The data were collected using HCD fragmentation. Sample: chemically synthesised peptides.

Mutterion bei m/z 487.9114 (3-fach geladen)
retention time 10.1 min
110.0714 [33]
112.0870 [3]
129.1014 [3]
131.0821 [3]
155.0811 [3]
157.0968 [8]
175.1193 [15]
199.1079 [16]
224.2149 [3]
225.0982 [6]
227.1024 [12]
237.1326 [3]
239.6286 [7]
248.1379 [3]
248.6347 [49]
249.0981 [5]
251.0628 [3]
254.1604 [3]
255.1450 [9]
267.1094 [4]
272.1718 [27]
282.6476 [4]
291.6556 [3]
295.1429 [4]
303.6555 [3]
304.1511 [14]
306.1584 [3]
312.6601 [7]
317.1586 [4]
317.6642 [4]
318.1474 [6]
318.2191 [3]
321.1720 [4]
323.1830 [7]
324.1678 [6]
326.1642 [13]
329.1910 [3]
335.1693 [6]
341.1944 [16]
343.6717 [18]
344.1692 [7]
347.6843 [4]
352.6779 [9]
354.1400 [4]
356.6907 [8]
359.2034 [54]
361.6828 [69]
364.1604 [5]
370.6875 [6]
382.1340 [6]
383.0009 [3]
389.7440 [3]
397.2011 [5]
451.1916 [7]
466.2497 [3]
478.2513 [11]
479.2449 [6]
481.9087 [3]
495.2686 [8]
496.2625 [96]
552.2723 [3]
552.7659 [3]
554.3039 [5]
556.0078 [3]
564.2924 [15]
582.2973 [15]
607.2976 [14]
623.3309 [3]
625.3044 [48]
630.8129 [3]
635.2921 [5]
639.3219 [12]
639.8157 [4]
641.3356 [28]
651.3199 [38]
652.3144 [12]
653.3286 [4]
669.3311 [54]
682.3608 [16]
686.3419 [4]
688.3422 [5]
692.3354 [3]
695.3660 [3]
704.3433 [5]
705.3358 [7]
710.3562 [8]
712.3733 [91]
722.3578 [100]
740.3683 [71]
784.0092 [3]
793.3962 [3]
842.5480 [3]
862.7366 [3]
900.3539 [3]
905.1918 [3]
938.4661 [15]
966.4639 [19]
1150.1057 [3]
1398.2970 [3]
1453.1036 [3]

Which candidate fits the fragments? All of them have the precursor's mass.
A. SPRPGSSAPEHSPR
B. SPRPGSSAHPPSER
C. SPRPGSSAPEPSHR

Option A, SPRPGSSAPEHSPR.

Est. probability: 0.99
Labelled peaks: 110.07 -> H immonium, 112.09 -> R-NH3 immonium, 155.08 -> int. PG, 157.10 -> a(2), 175.12 -> y(1), 199.11 -> int. PE-CO, 225.10 -> int. HS, 227.10 -> int. PE, 248.14 -> b(5)++, 248.63 -> y(4)++, 249.10 -> int. EH-H2O, 254.16 -> y(2)-H2O, 255.15 -> y(2)-NH3, 267.11 -> int. EH, 272.17 -> y(2), 282.65 -> b(6)-H2O++, 291.66 -> b(6)++, 304.15 -> y(5)-H2O++, 323.18 -> b(3)-H2O, 324.17 -> b(3)-NH3, 326.16 -> b(7)-H2O++, 335.17 -> b(7)++, 341.19 -> b(3), 352.68 -> y(6)-H2O++, 354.14 -> int. EHS, 359.20 -> y(3), 361.68 -> y(6)++, 364.16 -> int. PEH, 370.69 -> b(8)++, 397.20 -> y(7)++, 451.19 -> int. PEHS, 478.25 -> y(4)-H2O, 481.91 -> precursor-H2O+++, 495.27 -> b(5), 496.26 -> y(4), 554.30 -> a(6), 564.29 -> b(6)-H2O, 582.30 -> b(6), 607.30 -> y(5)-H2O, 625.30 -> y(5), 630.81 -> y(12)-NH3++, 639.32 -> y(12)++, 641.34 -> a(7), 651.32 -> b(7)-H2O, 669.33 -> b(7), 704.34 -> y(6)-H2O, 705.34 -> y(6)-NH3, 712.37 -> a(8), 722.36 -> y(6), 740.37 -> b(8), 793.40 -> y(7), 938.47 -> a(10), 966.46 -> b(10)